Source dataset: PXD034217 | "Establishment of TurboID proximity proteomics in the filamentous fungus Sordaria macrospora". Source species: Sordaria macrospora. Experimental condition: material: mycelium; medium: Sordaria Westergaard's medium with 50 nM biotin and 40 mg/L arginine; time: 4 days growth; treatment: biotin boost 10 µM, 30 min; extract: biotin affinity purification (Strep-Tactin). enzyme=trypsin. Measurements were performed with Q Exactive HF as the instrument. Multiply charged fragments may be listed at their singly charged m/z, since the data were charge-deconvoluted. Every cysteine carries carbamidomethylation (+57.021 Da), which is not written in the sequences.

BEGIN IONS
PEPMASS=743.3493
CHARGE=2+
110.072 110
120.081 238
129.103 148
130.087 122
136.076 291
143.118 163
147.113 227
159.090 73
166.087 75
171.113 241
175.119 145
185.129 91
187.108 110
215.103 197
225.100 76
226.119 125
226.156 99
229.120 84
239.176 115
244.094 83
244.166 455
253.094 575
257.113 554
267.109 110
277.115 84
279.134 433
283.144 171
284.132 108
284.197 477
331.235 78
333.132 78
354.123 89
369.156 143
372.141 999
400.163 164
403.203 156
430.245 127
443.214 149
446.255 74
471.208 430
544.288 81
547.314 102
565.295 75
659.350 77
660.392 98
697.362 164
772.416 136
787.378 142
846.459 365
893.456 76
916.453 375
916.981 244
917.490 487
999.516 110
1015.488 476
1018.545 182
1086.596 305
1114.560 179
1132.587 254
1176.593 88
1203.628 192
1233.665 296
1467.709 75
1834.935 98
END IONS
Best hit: [Formyl]-EVDVVENENWPK, probability 0.90
PTMs: formylation on the N-terminus | Formula: C65H96N16O24 | Monoisotopic mass: 1484.6783 Da | Taxon: Sordaria macrospora | Neutral mass: 1484.684 Da
Peak labels: 129.103 -> y1-H2O, 130.087 -> y1-NH3, 147.113 -> y1, 159.090 -> imm. W, 226.156 -> y2-H2O, 229.120 -> a2, 244.166 -> y2, 257.113 -> b2, 372.141 -> b3, 430.245 -> y3, 443.214 -> a4, 471.208 -> b4, 544.288 -> y4, 787.378 -> y6, 1015.488 -> y8, 1114.560 -> y9